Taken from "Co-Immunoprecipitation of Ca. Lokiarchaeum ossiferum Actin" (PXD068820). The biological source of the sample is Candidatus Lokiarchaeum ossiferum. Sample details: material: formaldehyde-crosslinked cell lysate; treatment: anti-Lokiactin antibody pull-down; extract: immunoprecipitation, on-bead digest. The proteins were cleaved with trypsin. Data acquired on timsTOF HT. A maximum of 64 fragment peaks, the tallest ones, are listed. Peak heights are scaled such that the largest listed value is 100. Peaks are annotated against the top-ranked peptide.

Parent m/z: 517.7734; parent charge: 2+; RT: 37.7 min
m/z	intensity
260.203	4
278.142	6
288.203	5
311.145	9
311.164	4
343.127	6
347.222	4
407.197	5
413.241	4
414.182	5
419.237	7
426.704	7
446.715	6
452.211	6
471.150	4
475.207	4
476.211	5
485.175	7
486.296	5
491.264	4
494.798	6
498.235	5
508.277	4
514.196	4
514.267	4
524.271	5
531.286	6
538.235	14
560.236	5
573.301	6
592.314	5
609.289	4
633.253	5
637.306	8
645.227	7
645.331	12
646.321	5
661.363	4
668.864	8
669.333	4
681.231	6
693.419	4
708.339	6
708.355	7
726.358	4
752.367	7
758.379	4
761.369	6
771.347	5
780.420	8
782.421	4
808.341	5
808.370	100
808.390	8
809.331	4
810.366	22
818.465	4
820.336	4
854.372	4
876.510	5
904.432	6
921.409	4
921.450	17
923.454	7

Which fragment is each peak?
407.197 is y3, 538.235 is y4, 637.306 is y5, 808.370 is y7, 904.432 is y8-NH3, 921.450 is y8

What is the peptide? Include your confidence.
{"IIGNVMEMK": "99%"}

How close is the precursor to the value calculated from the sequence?
The mass error is +2.1 ppm, as the calculated m/z is 517.7723.

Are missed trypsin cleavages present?
No site was missed.